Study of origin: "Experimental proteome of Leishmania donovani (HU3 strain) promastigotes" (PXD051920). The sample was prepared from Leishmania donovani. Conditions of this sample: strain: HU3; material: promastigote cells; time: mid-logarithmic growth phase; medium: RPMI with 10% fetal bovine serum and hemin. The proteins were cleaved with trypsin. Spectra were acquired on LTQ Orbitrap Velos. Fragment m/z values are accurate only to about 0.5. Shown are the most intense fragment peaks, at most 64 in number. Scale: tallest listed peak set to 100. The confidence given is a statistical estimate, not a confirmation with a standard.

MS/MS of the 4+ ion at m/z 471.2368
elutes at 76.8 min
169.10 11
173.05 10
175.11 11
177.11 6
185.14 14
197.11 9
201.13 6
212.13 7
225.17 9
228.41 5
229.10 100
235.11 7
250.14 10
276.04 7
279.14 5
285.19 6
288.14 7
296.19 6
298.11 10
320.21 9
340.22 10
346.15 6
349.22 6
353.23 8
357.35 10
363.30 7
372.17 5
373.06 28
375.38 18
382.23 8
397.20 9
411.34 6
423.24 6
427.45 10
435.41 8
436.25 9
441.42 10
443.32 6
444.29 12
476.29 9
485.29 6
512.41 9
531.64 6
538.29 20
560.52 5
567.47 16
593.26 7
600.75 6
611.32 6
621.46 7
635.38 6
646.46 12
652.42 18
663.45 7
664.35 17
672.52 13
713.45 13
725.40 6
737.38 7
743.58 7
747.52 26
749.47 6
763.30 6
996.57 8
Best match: SLHFYNPHHPNSYIR - 99%
Theoretical neutral mass: 1880.9070 Da | Protein: Copine family protein (CGC20_13470, A0A3S7X1G3) | Residues: 294-308 | Neutral mass: 1880.918 Da | Stretches of unproven order: S1-L2, H3-F4, Y5-P7, S12-Y13
Marked peaks:
175.11  y1
288.14  y2
538.29  y4
652.42  y5
749.47  y6
375.38  y6²⁺
512.41  y8²⁺
201.13  b2
485.29  b4
996.57  b8
567.47  b9²⁺
635.38  y5-NH3
320.21  b3-H2O
173.05  a2